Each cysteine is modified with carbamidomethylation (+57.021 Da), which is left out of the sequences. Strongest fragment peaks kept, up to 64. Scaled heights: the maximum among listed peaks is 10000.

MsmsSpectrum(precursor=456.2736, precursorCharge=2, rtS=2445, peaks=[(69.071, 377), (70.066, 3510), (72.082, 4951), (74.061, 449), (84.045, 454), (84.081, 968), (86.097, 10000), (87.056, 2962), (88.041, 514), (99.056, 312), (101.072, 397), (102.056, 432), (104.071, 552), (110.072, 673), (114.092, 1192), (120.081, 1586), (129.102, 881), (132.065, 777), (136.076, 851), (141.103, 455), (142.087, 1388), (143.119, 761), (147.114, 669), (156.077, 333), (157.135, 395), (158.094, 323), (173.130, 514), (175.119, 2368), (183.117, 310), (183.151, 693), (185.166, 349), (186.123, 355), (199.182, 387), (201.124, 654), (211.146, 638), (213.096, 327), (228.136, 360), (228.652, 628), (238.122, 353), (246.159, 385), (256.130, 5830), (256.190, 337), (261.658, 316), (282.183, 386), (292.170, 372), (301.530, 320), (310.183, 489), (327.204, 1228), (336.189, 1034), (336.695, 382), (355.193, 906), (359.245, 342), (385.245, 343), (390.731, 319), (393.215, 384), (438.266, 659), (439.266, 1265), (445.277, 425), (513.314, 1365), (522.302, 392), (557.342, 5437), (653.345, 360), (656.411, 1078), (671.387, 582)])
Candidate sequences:
1. (fo)-LNVTPLAR, probability 90%
Formula: C40H70N12O12; Bonds covered: 7 of 7; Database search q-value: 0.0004; Observed mass: 910.533 Da; Stretches of unproven order: none
Assigned peaks: 175.119 is y1 +R, 246.159 is y2 +A, 359.245 is y3 +L, 228.652 is y4²⁺ +P, 557.342 is y5 +T, 656.411 is y6 +V, 142.087 is b1 +(fo)-L, 256.130 is b2 +N, 355.193 is b3 +V, 158.094 is y1-NH3, 439.266 is y4-NH3, 238.122 is b2-H2O, 114.092 is a1, 228.136 is a2, 327.204 is a3, 173.130 is internal-VT-CO, 183.151 is internal-PL-CO, 201.124 is internal-VT, 211.146 is internal-PL, 282.183 is internal-PLA, 70.066 is Imm-P, 72.082 is Imm-V, 74.061 is Imm-T, 86.097 is Imm-L/I, 87.056 is Imm-N

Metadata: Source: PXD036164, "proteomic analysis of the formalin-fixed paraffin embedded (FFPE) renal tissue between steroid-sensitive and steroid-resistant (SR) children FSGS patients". Sample origin: Homo sapiens. FFPE sections deparaffinized (xylene, ethanol series), lysed/reduced/alkylated at 99°C, trypsin digested, C18 desalted; EASY-nLC 1200 C18 75 min gradient on Q Exactive HF-X, DDA, HCD. Recorded for this sample: material: kidney biopsy, formalin-fixed paraffin-embedded; clinical group: focal segmental glomerulosclerosis (children). Peptides were produced with trypsin as the protease. Acquired with HCD fragmentation.